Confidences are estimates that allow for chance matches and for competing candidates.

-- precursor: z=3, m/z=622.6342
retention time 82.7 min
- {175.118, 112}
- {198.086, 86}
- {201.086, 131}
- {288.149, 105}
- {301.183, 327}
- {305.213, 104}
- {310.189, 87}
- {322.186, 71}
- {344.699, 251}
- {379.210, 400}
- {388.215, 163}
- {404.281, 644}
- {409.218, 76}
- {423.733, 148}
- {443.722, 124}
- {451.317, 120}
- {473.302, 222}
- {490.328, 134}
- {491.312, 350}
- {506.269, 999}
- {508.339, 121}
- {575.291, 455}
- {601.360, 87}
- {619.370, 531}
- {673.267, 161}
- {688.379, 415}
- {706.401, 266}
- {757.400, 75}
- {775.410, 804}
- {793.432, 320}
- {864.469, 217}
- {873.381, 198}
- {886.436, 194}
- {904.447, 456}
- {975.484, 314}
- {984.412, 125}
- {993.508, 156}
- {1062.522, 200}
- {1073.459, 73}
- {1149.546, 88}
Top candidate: [TMTpro]-VSQSSAESLS[Phospho]PSFR - almost certain
Mods: a TMTpro tag on the N-terminus and phosphorylation on S10
Chemical formula: C70[13C]7H126N19[15N]2O30P
Precursor error: -4.5 ppm
Share of listed intensity explained: 75%
Backbone bonds with an ion: 12 of 13
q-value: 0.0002
Residues the ladder does not order: S8-L9
Annotated peaks: 175.118 y1, 322.186 y2, 409.218 y3, 506.269 y4, 673.267 y5, 873.381 y7, 1073.459 y9, 404.281 b1, 491.312 b2, 619.370 b3, 706.401 b4, 793.432 b5, 864.469 b6, 993.508 b7, 575.291 y5-H3PO4, 288.149 y5-H3PO4++, 688.379 y6-H3PO4, 775.410 y7-H3PO4, 904.447 y8-H3PO4, 984.412 y8-H2O, 975.484 y9-H3PO4, 1149.546 y11-H3PO4, 473.302 b2-H2O, 601.360 b3-H2O, 201.086 internal-AE, 305.213 tag ion

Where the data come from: Enzyme used for proteolysis: trypsin. These are HCD spectra.